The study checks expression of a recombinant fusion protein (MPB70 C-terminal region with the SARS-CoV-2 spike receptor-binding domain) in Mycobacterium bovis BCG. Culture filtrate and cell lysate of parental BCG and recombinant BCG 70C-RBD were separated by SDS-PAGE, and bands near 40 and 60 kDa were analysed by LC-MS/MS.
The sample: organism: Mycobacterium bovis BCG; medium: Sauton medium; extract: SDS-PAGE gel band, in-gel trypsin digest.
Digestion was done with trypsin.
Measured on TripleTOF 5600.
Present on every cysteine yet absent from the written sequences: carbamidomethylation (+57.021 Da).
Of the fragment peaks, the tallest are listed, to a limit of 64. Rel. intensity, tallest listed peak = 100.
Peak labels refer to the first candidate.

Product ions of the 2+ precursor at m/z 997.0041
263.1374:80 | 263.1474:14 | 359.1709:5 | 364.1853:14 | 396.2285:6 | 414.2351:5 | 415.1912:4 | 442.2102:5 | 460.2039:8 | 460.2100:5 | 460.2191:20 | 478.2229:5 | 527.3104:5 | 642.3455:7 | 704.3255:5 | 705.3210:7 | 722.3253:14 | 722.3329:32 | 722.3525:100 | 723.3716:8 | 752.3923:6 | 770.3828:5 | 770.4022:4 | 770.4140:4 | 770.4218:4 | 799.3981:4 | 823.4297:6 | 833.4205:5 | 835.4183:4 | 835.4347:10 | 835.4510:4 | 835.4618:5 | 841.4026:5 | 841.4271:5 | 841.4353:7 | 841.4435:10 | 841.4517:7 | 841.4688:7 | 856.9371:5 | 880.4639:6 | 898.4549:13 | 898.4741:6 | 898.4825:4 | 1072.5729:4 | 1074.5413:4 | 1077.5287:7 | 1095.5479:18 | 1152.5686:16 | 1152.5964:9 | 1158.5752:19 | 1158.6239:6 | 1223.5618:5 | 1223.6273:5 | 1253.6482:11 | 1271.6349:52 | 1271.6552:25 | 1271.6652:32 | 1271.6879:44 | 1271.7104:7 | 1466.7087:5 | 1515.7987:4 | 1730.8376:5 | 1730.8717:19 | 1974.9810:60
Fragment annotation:
m/z 263.14: y_2+ +PF
m/z 364.19: y_3+ +T
m/z 478.22: y_4+ +N
m/z 722.35: y_6+ +PF
m/z 835.43: y_7+ +L
m/z 1095.55: y_9+ +PY
m/z 1152.57: y_10+ +G
m/z 1223.63: y_11+ +A
m/z 1466.71: y_13+ +DQ
m/z 414.24: b_5+
m/z 527.31: b_6+ +L
m/z 642.35: b_7+ +D
m/z 770.40: b_8+ +Q
m/z 841.44: b_9+ +A
m/z 898.45: b_10+ +G
m/z 1158.58: b_12+ +PY
m/z 1271.67: b_13+ +L
m/z 1515.80: b_15+ +PF
m/z 1730.87: b_17+ +NT
m/z 460.22: y_4-H2O+
m/z 704.33: y_6-H2O+
m/z 705.32: y_6-NH3+
m/z 1077.53: y_9-H2O+
m/z 396.23: b_5-H2O+
m/z 752.39: b_8-H2O+
m/z 823.43: b_9-H2O+
m/z 880.46: b_10-H2O+
m/z 1253.65: b_13-H2O+
m/z 359.17: int. PFN
Top candidate: VAGSVLDQAGPYLPFNTPF
Confidence: 99%
Precursor neutral mass: 1991.994 Da; Termini: one end was not made by the enzyme; Order taken from the database: V1-V5, P11-Y12, P14-F15, P18-F19